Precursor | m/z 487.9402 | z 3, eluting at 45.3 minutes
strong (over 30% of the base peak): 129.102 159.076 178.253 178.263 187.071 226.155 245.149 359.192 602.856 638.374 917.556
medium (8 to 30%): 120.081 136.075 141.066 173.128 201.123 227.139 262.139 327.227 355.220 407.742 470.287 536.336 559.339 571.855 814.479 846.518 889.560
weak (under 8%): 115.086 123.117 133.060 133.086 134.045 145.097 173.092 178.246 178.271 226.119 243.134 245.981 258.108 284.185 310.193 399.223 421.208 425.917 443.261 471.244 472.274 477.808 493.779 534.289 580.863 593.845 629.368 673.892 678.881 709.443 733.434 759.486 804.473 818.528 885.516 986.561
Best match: DAASYVRKVIPKD [secure]
PTMs: none; Molecular formula: C65H108N18O20; Share of listed intensity explained: 46%; Bond coverage: 9 of 12; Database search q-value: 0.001; From protein: cAMP-dependent protein kinase type I-alpha regulatory subunit (PRKAR1A, P10644); Precursor neutral mass: 1460.799 Da; Residues whose order the peaks leave open: V6-V9
Peak assignments: 134.045 = y1, 136.075 = imm(Y), 159.076 = a2, 187.071 = b2, 226.155 = PK internal, 258.108 = b3, 262.139 = y2, 359.192 = y3, 421.208 = ASYV internal, 425.917 = y11^3, 472.274 = y4, 477.808 = y8^2, 559.339 = y9^2, 593.845 = y10-18^2, 602.856 = y10^2, 629.368 = y11-18^2, 638.374 = y11^2, 673.892 = y12^2

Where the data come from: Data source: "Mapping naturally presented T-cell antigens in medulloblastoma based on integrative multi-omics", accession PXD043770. Sample organism: Homo sapiens. Recorded for this sample: material: brain tumor tissue; clinical group: medulloblastoma; extract: HLA class II immunoprecipitation (Tü39 and L243). The peptides were analyzed without enzymatic digestion. Mass spectrometer Orbitrap Fusion Lumos, fragmentation HCD.